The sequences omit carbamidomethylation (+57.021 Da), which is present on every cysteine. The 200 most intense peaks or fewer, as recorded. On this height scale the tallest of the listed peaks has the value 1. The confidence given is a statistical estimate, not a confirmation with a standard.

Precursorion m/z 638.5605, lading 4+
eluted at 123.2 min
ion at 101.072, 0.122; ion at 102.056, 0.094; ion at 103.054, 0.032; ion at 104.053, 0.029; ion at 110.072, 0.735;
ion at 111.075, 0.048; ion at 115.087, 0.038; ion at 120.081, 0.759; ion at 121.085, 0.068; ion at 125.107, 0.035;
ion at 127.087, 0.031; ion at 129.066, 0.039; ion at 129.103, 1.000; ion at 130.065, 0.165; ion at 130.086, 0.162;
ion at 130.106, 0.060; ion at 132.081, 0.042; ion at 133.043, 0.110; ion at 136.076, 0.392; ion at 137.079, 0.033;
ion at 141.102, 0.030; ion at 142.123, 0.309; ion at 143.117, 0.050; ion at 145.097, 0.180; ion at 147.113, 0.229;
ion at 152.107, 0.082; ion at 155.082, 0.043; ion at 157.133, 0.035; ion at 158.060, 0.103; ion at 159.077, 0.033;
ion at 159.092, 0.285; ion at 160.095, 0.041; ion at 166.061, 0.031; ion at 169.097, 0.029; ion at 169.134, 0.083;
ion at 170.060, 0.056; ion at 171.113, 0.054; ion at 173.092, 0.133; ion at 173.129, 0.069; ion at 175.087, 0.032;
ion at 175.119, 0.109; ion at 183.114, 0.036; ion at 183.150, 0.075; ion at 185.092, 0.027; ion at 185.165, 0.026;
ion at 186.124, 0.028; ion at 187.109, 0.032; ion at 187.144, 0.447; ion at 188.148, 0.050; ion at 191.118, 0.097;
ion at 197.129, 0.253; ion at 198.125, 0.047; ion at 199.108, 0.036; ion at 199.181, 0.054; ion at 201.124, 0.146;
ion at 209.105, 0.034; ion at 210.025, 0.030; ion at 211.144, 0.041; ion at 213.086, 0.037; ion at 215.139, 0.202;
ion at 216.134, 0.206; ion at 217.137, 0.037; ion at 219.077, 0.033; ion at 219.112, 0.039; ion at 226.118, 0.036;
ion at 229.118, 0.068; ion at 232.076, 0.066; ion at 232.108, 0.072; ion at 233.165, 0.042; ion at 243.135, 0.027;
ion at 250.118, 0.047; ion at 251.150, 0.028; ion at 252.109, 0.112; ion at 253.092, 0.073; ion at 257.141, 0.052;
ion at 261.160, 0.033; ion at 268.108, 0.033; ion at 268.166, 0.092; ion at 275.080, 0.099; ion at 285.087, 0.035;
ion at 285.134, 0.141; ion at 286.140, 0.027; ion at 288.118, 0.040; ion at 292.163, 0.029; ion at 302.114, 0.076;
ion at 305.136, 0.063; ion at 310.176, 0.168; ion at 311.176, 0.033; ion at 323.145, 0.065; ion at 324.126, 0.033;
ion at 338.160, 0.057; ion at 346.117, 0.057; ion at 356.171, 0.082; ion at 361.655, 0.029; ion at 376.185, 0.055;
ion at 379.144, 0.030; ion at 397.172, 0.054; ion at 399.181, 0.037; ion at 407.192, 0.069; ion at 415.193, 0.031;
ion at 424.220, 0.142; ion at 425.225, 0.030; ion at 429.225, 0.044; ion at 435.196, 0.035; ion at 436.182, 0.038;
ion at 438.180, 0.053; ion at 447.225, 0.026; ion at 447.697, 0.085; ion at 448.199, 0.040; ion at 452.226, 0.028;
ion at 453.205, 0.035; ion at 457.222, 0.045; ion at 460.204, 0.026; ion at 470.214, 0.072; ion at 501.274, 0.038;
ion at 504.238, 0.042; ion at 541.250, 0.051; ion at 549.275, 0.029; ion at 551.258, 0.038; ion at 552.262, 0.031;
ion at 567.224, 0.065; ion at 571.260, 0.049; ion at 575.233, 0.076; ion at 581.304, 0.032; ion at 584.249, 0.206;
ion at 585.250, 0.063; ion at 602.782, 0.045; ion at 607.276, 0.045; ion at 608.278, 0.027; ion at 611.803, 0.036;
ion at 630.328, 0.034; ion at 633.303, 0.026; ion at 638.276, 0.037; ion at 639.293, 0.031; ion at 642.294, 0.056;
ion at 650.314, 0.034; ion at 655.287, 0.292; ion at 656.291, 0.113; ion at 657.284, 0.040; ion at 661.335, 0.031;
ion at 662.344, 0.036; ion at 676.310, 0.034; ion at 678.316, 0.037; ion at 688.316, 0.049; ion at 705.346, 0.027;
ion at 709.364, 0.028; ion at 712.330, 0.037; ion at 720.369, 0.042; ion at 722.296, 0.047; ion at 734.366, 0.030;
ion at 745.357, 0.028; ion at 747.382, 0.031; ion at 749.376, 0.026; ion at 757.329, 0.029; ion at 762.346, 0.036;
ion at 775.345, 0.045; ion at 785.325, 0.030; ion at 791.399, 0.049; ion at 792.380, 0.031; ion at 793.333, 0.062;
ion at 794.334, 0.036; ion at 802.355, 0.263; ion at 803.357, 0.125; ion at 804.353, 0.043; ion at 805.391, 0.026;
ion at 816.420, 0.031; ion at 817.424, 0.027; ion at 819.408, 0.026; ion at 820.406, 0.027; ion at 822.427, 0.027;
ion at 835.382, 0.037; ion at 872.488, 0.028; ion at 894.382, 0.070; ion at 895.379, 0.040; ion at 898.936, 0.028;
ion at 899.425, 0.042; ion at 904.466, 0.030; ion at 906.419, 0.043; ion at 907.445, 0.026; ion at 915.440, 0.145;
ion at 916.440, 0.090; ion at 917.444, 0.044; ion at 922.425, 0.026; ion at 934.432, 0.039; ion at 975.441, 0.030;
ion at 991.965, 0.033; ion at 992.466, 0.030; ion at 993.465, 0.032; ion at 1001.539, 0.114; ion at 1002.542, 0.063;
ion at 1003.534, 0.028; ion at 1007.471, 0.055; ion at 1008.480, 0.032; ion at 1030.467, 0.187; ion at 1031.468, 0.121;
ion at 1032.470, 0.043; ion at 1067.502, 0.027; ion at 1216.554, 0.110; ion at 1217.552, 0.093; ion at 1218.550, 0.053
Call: ITAFHNAHDLSKWDLFACNYK (prob. 99%)
Mods: only the fixed ones; Theoretical neutral mass: 2550.2114 Da; Precursor mass error: +0.6 ppm; Protein match: Cohesin subunit SA-2 (STAG2, Q8N3U4); Taxon: Homo sapiens; Measured neutral mass: 2550.213 Da
Labelled peaks: 110.072 H immonium; 111.075 H immonium 13C; 120.081 F immonium; 121.085 F immonium 13C; 129.103 y1-H2O+; 130.086 y1-NH3+; 130.106 y1-H2O+ 13C; 133.043 C(cam) immonium; 136.076 Y immonium; 137.079 Y immonium 13C; 145.097 internal TA-CO; 147.113 y1+; 155.082 internal TA-H2O; 159.092 W immonium; 160.095 W immonium 13C; 173.092 internal TA; 173.129 internal LS-CO; 183.114 internal LS-H2O; 187.144 a2+; 188.148 a2+ 13C; 191.118 internal AF-CO; 197.129 b2-H2O+; 198.125 internal SK-H2O; 201.124 internal LS; 209.105 internal AH; 215.139 b2+; 216.134 internal SK; 217.137 internal SK 13C; 219.112 internal AF; 229.118 internal DL; 232.076 internal AC; 233.165 internal LF-CO; 252.109 internal HN; 253.092 internal HD; 257.141 internal FH-CO; 261.160 internal LF; 268.166 b3-H2O+; 275.080 internal CN; 285.134 internal FH; 286.140 internal FH 13C; 292.163 y2-H2O+; 302.114 internal WD; 310.176 y2+; 311.176 y2+ 13C; 323.145 internal HNA; 346.117 internal ACN; 356.171 internal AFH; 376.185 internal DLF; 379.144 internal FAC; 399.181 internal FHN; 407.192 y3-NH3+; 424.220 y3+; 425.225 y3+ 13C; 447.225 internal DLFA; 457.222 internal TAFH; 460.204 internal HNAH; 470.214 internal AFHN; 504.238 b9++; 567.224 y4-NH3+; 584.249 y4+; 585.250 y4+ 13C; 655.287 y5+; 656.291 y5+ 13C; 785.325 y6-NH3+; 802.355 y6+; 803.357 y6+ 13C; 915.440 y7+; 916.440 y7+ 13C; 917.444 y7+ 13C2; 1007.471 b9+; 1008.480 b9+ 13C; 1030.467 y8+; 1031.468 y8+ 13C; 1032.470 y8+ 13C2; 1216.554 y9+; 1217.552 y9+ 13C; 1218.550 y9+ 13C2

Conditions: The sample analysed here came from Homo sapiens. Experimental condition: material: peripheral blood mononuclear cells; treatment: inflammatory stimulation; extract: nuclear proteins; method: Q Exactive LC-MS/MS. Protease: trypsin. Precursors were fragmented using HCD.